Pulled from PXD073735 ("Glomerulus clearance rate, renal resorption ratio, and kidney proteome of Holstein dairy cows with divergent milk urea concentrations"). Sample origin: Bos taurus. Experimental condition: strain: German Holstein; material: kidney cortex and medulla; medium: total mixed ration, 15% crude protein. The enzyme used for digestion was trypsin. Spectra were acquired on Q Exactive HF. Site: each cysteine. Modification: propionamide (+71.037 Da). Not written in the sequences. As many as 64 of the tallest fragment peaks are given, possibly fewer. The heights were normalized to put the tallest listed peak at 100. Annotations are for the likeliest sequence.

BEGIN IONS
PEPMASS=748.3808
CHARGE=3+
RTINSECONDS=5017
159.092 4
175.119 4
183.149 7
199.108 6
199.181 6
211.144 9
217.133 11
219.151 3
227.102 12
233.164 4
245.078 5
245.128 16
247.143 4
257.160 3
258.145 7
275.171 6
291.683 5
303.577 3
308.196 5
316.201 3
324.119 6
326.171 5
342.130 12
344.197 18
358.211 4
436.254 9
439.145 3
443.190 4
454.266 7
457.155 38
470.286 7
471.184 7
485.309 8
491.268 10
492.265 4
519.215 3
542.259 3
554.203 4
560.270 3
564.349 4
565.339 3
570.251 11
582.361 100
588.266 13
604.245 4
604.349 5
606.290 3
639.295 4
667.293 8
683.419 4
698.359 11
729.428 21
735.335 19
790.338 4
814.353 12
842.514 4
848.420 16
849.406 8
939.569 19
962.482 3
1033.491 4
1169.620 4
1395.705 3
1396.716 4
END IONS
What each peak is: 275.171 = y2+ +QK, 485.309 = y4+ +PI, 582.361 = y5+ +P, 291.683 = y5++, 729.428 = y6+ +F, 842.514 = y7+ +L, 939.569 = y8+ +P, 470.286 = y8++, 1169.620 = y10+ +DD, 1395.705 = y12+ +PE, 698.359 = y12++, 245.078 = b2+ +ED, 342.130 = b3+ +P, 588.266 = b5+ +FV, 735.335 = b6+ +F, 848.420 = b7+ +I, 257.160 = y2-H2O+, 258.145 = y2-NH3+, 565.339 = y5-NH3+, 324.119 = b3-H2O+, 471.184 = b4-H2O+, 570.251 = b5-H2O+, 560.270 = a5+, 183.149 = int(IP-CO), 199.108 = int(PE-CO), 211.144 = int(IP), 217.133 = int(PF-CO), 219.151 = int(FV-CO), 227.102 = int(PE), 245.128 = int(PF), 247.143 = int(FV), 308.196 = int(PPI), 326.171 = int(DPL), 344.197 = int(PFV), 358.211 = int(FIP), 436.254 = int(PPIQ), 457.155 = int(PEDD), 491.268 = int(PFVF), 604.349 = int(PFVFI), 667.293 = int(PEDDPL), 1396.716 = y12+ isotope
Putative IDs:
* EDPFVFIPEDDPLFPPIQK	firm
Chemical formula: C108H155N21O31
Calculated mass: 2242.1198 Da
Mass error: +0.3 ppm
Species: Bos taurus